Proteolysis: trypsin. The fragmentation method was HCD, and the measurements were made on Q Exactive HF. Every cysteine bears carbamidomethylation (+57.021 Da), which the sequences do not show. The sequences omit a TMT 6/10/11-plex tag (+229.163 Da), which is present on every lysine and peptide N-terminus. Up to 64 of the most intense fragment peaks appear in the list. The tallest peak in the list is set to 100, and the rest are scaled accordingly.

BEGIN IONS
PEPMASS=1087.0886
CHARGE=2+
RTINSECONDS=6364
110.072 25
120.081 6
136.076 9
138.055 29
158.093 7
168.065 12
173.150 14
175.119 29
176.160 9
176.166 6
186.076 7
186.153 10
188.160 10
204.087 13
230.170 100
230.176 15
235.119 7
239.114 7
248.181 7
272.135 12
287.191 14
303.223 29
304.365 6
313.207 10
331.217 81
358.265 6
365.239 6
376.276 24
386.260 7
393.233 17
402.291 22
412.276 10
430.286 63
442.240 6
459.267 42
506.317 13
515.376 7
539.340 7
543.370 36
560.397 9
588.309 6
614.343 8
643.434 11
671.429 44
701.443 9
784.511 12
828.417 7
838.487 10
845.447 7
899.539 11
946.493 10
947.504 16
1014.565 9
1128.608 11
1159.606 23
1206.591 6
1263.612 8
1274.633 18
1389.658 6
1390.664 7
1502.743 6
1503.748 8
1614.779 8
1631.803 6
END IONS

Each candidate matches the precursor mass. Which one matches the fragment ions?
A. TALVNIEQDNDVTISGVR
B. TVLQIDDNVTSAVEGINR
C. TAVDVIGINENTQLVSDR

Chosen: B (TVLQIDDNVTSAVEGINR). b and y ion matches: 2 for A, 17 for B and 2 for C.

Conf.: very strong
Matched peaks: {"y1 +R": 175.12, "y4 +GIN": 459.27, "y5 +E": 588.31, "y8 +SAV": 845.45, "y9 +T": 946.49, "y11 +NV": 1159.61, "y12 +D": 1274.63, "y13 +D": 1389.66, "y14 +I": 1502.74, "b1 +T": 331.22, "b2 +V": 430.29, "b3 +L": 543.37, "b4 +Q": 671.43, "b5 +I": 784.51, "b6 +D": 899.54, "b7 +D": 1014.57, "b8 +N": 1128.61, "y1-NH3": 158.09, "y2-NH3": 272.14, "y4-NH3": 442.24, "y8-NH3": 828.42, "b2-H2O": 412.28, "a1": 303.22, "a2": 402.29, "a3": 515.38, "a4": 643.43, "intact tag": 230.17, "y13 isotope": 1390.66, "y14 isotope": 1503.75}